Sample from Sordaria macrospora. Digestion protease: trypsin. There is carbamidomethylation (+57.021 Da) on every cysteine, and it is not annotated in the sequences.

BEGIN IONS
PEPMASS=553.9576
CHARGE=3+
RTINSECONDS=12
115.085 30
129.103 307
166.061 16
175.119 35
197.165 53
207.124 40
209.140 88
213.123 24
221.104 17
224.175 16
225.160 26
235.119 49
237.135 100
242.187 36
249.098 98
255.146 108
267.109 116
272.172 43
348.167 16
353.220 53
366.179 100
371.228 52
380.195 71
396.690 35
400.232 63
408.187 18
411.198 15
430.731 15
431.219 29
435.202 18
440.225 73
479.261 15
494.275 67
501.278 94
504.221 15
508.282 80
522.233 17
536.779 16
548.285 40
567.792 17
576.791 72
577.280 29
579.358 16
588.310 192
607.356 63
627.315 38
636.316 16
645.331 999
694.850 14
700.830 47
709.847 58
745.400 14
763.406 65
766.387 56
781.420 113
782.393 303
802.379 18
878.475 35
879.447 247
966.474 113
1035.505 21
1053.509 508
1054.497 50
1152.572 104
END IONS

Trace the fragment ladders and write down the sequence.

Converting the precursor at m/z 553.9576 (3+) to neutral mass gives 1658.851 Da.

y-ion ladder, read starting at the C-terminus, from H2O plus a proton (19.018):
y1 175.119: +156.101 = R
y2 272.172: +97.053 = P
y? 400.232: +128.060 = a gap that could be Q, or A + G
y? 501.278: +101.046 = T
y? 588.310: +87.032 = S
y? 645.331: +57.021 = G
y? 782.393: +137.062 = H
y? 879.447: +97.054 = P
y? 966.474: +87.027 = S
y? 1053.509: +87.035 = S
y? 1152.572: +99.063 = V
MH+ exceeds the last y ion by 507.29, corresponding to an unassigned stretch

b series (read from the N-terminus; start 1.007, a proton):
b2 242.187: +241.180 = a gap that could be K + L/I
b3 371.228: +129.041 = E
b5 607.356: +236.128 = a gap that could be H + V
b7 781.420: +174.064 = tentatively S + S
b8 878.475: +97.055 = P

Joining the ladders at b 371.228 and y 1152.572: 137.07 = H

Reading, N- to C-terminus: [gap 241.180]EHVSSPHGST[gap 128.060]PR (unresolved stretches are given as masses).

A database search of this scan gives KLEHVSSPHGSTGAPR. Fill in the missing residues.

241.180 = KL (calculated 241.179)
128.060 = GA (calculated 128.059)
Its calculated mass is 1658.849 Da, and the precursor gives 1658.851.

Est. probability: 0.99
Fragment annotation: 175.119 -> y1 | 207.124 -> internal-PH-28 | 209.140 -> internal-HV-28 | 224.175 -> b2-18 | 225.160 -> b2-17 | 235.119 -> internal-PH | 237.135 -> internal-HV | 242.187 -> b2 | 249.098 -> internal-EH-18 | 255.146 -> y2-17 | 267.109 -> internal-EH | 272.172 -> y2 | 348.167 -> internal-EHV-18 | 353.220 -> b3-18 | 366.179 -> internal-EHV | 371.228 -> b3 | 380.195 -> internal-LEH | 400.232 -> y4 | 411.198 -> internal-HVSS | 430.731 -> b8-18(2+) | 440.225 -> y9(2+) | 479.261 -> internal-LEHV | 501.278 -> y5 | 536.779 -> b10(2+) | 548.285 -> precursor-17(3+) | 567.792 -> y12-18(2+) | 576.791 -> y12(2+) | 579.358 -> a5 | 588.310 -> y6 | 607.356 -> b5 | 627.315 -> y7-18 | 636.316 -> y13-18(2+) | 645.331 -> y7 | 694.850 -> b14(2+) | 700.830 -> y14-18(2+) | 709.847 -> y14(2+) | 763.406 -> b7-18 | 766.387 -> y15(2+) | 781.420 -> b7 | 782.393 -> y8 | 878.475 -> b8 | 879.447 -> y9 | 966.474 -> y10 | 1035.505 -> y11-18 | 1053.509 -> y11 | 1152.572 -> y12